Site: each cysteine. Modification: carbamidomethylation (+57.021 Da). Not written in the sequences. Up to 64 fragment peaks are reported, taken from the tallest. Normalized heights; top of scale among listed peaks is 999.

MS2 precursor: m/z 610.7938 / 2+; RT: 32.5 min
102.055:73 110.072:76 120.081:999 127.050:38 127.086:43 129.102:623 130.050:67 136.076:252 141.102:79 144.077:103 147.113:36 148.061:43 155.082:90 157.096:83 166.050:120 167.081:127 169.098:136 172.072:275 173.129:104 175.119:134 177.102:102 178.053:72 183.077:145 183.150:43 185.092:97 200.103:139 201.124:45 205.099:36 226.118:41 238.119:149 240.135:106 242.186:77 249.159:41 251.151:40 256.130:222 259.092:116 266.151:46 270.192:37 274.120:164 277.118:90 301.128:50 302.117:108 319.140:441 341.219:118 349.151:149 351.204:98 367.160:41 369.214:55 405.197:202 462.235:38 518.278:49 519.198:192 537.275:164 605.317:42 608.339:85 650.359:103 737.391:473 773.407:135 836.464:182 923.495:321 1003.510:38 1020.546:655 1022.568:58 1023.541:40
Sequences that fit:
1. NGFEPASLKEE, 99%
Elemental formula: C53H81N13O20
Matched intensity: 36%
Bonds covered: 7 of 10
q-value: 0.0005
Protein match: Myosin-9 (Myh9, Q8VDD5)
Residues: 39-49
Species: Mus musculus
Precursor neutral mass: 1219.573 Da
Residues the ladder does not order: N1-G2, P5-A6, K9-E10
Peak identities:
102.055 73 imm(E)
110.072 76 ?
120.081 999 imm(F)
127.050 38 ?
127.086 43 ?
129.102 623 ?
130.050 67 y1-H2O
136.076 252 ?
141.102 79 ?
144.077 103 a2
147.113 36 ?
148.061 43 y1
155.082 90 ?
157.096 83 ?
166.050 120 ?
167.081 127 ?
169.098 136 ?
172.072 275 b2
173.129 104 ?
175.119 134 ?
177.102 102 ?
178.053 72 ?
183.077 145 ?
183.150 43 ?
185.092 97 ?
200.103 139 ?
201.124 45 ?
205.099 36 ?
226.118 41 ?
238.119 149 internal PAS-H2O
240.135 106 ?
242.186 77 ?
249.159 41 ?
251.151 40 ?
256.130 222 internal PAS
259.092 116 y2-H2O
266.151 46 ?
270.192 37 ?
274.120 164 ?
277.118 90 ?
301.128 50 b3-H2O
302.117 108 b3-NH3
319.140 441 b3
341.219 118 ?
349.151 149 ?
351.204 98 ?
367.160 41 ?
369.214 55 internal PASL
405.197 202 y3
462.235 38 ?
518.278 49 y4
519.198 192 ?
537.275 164 b10++
605.317 42 y5
608.339 85 ?
650.359 103 ?
737.391 473 ?
773.407 135 y7
836.464 182 ?
923.495 321 ?
1003.510 38 ?
1020.546 655 ?
1022.568 58 ?
1023.541 40 ?

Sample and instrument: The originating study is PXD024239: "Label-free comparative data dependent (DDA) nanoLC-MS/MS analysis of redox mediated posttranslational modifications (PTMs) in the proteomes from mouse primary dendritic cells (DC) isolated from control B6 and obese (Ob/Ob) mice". Species of origin: Mus musculus. Splenic dendritic cells (Flt3-L expanded) lysed; reduced (TCEP), alkylated (iodoacetamide), digested with Lys-C, trypsin and Glu-C; C18 desalted. Easy nLC 1000, 120 min gradient, Q Exactive HF positive DDA top15 HCD; technical duplicates. Digested with trypsin. Instrument = Q Exactive HF.